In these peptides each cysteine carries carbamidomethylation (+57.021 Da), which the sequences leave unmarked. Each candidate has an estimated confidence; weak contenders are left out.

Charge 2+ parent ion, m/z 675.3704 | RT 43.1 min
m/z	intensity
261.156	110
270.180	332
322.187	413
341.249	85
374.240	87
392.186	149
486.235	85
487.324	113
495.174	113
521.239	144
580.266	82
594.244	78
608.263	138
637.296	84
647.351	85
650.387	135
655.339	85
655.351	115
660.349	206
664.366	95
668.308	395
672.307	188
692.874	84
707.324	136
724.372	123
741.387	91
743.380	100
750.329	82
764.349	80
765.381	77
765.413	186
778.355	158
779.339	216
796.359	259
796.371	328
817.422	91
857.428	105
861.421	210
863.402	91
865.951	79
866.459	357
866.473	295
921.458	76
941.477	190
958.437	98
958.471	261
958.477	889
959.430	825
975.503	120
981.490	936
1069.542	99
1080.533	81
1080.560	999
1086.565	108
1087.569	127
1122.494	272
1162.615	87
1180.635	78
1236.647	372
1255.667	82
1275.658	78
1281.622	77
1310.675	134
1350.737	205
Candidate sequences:
  IGVVDTDYILNK, probability 99%
Mods: none
Molecular formula: C61H100N14O20
Precursor error: +1.8 ppm
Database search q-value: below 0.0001
Measured neutral mass: 1348.726 Da
Stretches of unproven order: G2-V3, N11-K12
Assignments:
mz,ion
1080.560,y9
981.490,y8
1236.647,y11
866.459,y7
270.180,b3
765.413,y6
650.387,y5
487.324,y4
495.174,internal DTDY
261.156,y2
374.240,y3
Likely also present: DLYYQFENMK, 2+, precursor 675.81. Ions: y4 521.239, y5 668.308, y6 796.371, y7 959.430, y8 1122.494

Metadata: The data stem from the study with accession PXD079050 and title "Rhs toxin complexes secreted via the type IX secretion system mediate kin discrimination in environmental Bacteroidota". Sample: Chryseobacterium nematophagum. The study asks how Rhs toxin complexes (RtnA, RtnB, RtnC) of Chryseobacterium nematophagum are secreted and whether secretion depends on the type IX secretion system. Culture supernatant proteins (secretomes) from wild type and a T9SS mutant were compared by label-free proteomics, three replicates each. Recorded for this sample: material: culture supernatant (secreted proteins); genotype: wild type; time: overnight culture; extract: TCA precipitation. Cleavage enzyme: trypsin. The instrument was timsTOF HT.